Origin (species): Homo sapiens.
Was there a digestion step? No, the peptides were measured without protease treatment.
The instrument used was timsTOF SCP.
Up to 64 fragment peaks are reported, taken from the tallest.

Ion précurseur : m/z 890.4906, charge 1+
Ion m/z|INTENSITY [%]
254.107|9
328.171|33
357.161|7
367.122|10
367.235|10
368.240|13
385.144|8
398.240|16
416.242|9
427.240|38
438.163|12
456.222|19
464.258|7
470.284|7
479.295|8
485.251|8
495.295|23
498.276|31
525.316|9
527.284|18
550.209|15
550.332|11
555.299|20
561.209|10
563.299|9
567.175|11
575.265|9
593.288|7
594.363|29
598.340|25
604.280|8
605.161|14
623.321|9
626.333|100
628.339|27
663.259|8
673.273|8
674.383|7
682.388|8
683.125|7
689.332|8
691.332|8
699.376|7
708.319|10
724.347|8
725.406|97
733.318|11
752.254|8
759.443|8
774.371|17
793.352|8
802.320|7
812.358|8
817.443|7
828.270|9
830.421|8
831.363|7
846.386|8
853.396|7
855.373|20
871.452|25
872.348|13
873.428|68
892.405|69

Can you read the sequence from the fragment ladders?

The precursor is at m/z 890.4906, its charge is 1+, and its neutral mass is 889.483 Da.

The b series goes from the N-terminus, and its starting value is a proton (1.007):
b? 328.171: +327.164 = a stretch that the mass alone does not identify
b? 427.240: +99.069 = V
b? 498.276: +71.036 = A
b? 555.299: +57.023 = G
b? 626.333: +71.034 = A
b? 725.406: +99.073 = V
Step from the last b ion to MH+ less water: 147.07 = F

Sequence with mass gaps: <327.164>VAGAVF.

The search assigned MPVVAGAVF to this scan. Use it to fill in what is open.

327.164 Da is MPV, whose residues add up to 327.162.
Total: 889.473 Da calculated, 889.483 Da from the precursor.

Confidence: 99%
Assignments: 328.171 b3; 367.235 internal PVVA; 427.240 b4; 464.258 y5; 470.284 a5; 495.295 internal PVVAGA; 498.276 b5; 555.299 b6; 598.340 a7; 626.333 b7; 725.406 b8; 759.443 y8